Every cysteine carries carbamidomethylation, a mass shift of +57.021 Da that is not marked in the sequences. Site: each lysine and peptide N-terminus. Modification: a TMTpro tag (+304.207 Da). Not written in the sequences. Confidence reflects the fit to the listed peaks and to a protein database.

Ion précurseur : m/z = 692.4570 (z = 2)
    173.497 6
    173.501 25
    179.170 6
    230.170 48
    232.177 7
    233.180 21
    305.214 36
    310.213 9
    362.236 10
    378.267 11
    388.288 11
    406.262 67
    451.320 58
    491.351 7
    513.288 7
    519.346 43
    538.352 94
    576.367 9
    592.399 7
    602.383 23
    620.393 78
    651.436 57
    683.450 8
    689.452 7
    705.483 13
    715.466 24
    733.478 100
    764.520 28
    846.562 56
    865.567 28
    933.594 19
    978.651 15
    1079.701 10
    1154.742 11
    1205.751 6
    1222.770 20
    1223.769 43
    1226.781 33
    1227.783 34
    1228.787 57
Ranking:
1. TLTLISK	85%
2. TLTLLSK	15%
The I/L forms fit the peaks equally well.
Mods: only the fixed ones; Formula: C51[13C]14H116N10[15N]4O17; Calculated mass: 1382.8994 Da; Precursor mass error: +0.0 ppm; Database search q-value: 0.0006; Precursor neutral mass: 1382.899 Da
Fragment ions for the leading candidate: 305.214 (tag ion), 378.267 (a1), 406.262 (b1), 451.320 (y1), 491.351 (a2), 519.346 (b2), 538.352 (y2), 592.399 (a3), 602.383 (b3-H2O), 620.393 (b3), 651.436 (y3), 683.450 (prec-H2O(2+)), 705.483 (a4), 715.466 (b4-H2O), 733.478 (b4), 764.520 (y4), 846.562 (b5), 865.567 (y5), 933.594 (b6), 978.651 (y6)

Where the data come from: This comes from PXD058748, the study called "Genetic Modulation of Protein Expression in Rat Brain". Source species: Rattus norvegicus. Conditions of this sample: material: whole brain. Proteolysis was carried out with trypsin. Mass spectrometer: Orbitrap Fusion. Fragmentation method: HCD.